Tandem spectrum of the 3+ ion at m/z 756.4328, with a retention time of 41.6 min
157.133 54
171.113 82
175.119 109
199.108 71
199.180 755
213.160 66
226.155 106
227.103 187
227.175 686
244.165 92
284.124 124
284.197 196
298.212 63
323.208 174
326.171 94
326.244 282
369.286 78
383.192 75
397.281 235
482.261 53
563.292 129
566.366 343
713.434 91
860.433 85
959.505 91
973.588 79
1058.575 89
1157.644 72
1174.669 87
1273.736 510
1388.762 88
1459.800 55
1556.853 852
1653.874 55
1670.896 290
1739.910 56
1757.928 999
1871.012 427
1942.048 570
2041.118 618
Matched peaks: 175.12 is y1 | 563.29 is y5 | 1174.67 is y11 | 1273.74 is y12 | 1388.76 is y13 | 1459.80 is y14 | 1556.85 is y15 | 1670.90 is y16 | 1757.93 is y17 | 1871.01 is y18 | 1942.05 is y19 | 2041.12 is y20 | 227.18 is b2 | 326.24 is b3 | 397.28 is b4 | 860.43 is y8-17 | 959.51 is y9-17 | 1058.58 is y10-17 | 1157.64 is y11-17 | 1653.87 is y16-17 | 1739.91 is y17-18 | 199.18 is a2 | 369.29 is a4 | 171.11 is internal VA | 213.16 is internal IV | 284.12 is internal PAD | 284.20 is internal IVA | 298.21 is internal VVV | 383.19 is internal PADV | 482.26 is internal PADVV
Candidates, best first:
- IIVAISNPADVVVVSARPFGSR, probability 99%
Calculated mass: 2266.2798 Da
Precursor mass error: -1.4 ppm
Backbone bonds with an ion: 12 of 21
Protein match: Small ribosomal subunit protein uS2 (RPS2, Q8IJD4)
Taxon: Plasmodium falciparum
Measured neutral mass: 2266.277 Da
Order taken from the database: V12-R17, P18-S21

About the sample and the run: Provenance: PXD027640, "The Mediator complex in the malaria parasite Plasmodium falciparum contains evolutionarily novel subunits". The sample was obtained from Plasmodium falciparum 3D7. The study asks whether Plasmodium falciparum has a Mediator complex. It identifies interaction partners of the conserved Mediator subunit PfMed31 by co-immunoprecipitation of HA-tagged PfMed31 from parasites, followed by mass spectrometry. Only one pull-down run is deposited. Sample details: strain: 3D7; genotype: PfMed31 HA-tagged; treatment: bait: PfMed31-HA. The protease here was trypsin. The instrument in this experiment was Q Exactive.